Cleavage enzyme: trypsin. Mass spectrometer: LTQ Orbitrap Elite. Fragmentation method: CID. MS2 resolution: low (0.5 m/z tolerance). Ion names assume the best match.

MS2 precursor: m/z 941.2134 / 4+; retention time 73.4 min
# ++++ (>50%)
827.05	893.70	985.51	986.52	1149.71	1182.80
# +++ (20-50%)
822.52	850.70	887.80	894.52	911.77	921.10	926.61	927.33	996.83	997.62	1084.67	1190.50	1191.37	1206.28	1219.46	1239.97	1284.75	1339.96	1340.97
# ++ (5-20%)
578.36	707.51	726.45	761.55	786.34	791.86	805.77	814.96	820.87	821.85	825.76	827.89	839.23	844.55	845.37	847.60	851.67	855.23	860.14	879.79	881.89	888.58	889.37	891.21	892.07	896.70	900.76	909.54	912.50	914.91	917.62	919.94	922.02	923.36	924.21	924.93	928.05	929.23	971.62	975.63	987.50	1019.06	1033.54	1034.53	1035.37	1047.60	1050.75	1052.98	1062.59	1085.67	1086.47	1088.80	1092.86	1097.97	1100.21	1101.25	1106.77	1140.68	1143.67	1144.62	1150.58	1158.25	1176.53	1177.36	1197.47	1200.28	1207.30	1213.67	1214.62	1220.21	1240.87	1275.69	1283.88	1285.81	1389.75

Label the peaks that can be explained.
y5+ 578.36; y6+ 707.51; y7+ 822.52; b24+++ 827.05; b16++ 855.23; b26+++ 893.70; b9+ 909.54; b17++ 911.77; b27+++ 926.61; y8+ 985.51; y8+ 13C 986.52; b19++ 996.83; y9+ 1084.67; y9+ 13C 1085.67; b32+++ 1149.71; b23++ 1190.50; y10+ 1213.67; y10+ 13C 1214.62; b24++ 1239.97; y11+ 1284.75; y11+ 13C 1285.81; b26++ 1339.96

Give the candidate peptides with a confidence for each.
KITTEAAHGYSSYGNQIGLTTGQVAEVYDENFVAK - near certain, 99%

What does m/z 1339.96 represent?
That peak, m/z 1339.96, is b26++: the first 26 residues (KITTEAAHGYSSYGNQIGLTTGQVAE), charge 2+.

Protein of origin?
Phosphoribosylformylglycinamidine synthase (purL, A0AAX3H3P0), residues 392 to 426 (shared; other genes: 2).

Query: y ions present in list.
y5, y6, y7, y8, y9, y10 and y11.

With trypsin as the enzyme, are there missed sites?
Missed after K1; count 1.